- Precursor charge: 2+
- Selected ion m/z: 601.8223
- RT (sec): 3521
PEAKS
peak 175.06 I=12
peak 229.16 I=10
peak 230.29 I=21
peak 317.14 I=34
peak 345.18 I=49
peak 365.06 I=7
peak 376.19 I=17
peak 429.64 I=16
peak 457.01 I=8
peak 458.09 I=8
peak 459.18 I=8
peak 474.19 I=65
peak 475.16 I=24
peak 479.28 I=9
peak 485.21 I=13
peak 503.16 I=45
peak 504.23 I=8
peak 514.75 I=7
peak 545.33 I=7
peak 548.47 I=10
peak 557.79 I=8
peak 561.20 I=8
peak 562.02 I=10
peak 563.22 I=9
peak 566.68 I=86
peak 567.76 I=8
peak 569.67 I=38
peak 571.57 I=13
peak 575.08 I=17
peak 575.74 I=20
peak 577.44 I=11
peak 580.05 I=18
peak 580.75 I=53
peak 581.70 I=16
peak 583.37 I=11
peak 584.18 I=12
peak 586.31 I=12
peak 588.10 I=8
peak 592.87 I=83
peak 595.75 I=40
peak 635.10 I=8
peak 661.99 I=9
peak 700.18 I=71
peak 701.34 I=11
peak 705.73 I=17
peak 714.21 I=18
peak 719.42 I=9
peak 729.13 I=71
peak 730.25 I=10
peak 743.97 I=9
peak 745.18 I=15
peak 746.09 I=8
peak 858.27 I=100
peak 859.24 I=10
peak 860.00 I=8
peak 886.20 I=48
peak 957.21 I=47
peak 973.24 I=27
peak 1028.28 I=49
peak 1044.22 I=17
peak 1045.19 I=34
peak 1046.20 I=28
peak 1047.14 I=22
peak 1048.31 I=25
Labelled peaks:
m/z 175.06: y1+
m/z 345.18: y3+
m/z 474.19: y4+
m/z 700.18: y6+
m/z 886.20: y7+
m/z 317.14: b1+
m/z 503.16: b2+
m/z 729.13: b4+
m/z 858.27: b5+
m/z 957.21: b6+
m/z 1028.28: b7+
m/z 457.01: y4-NH3+
m/z 485.21: b2-H2O+
m/z 592.87: precursor-H2O++
m/z 504.23: b2+ M+1
m/z 701.34: y6+ M+1
m/z 730.25: b4+ M+1
m/z 859.24: b5+ M+1
Possible identities:
1. (tmt)-SWPEEVAR, 99%
Modifications: a TMT 6/10/11-plex tag on the N-terminus
Molecular formula: C51[13C]4H84N13[15N]O16
Share of listed intensity explained: 48%
Cleavages seen: 6 of 7

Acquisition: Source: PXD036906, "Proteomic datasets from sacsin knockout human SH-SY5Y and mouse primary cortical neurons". Species: Mus musculus. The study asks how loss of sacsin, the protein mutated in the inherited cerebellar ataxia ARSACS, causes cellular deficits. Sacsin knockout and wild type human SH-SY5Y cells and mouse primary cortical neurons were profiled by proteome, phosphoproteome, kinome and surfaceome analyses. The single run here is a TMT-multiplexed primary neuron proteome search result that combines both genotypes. Proteins were subjected to digestion with trypsin. Fragmentation | CID. The fragment scans are low resolution (about ±0.5 m/z).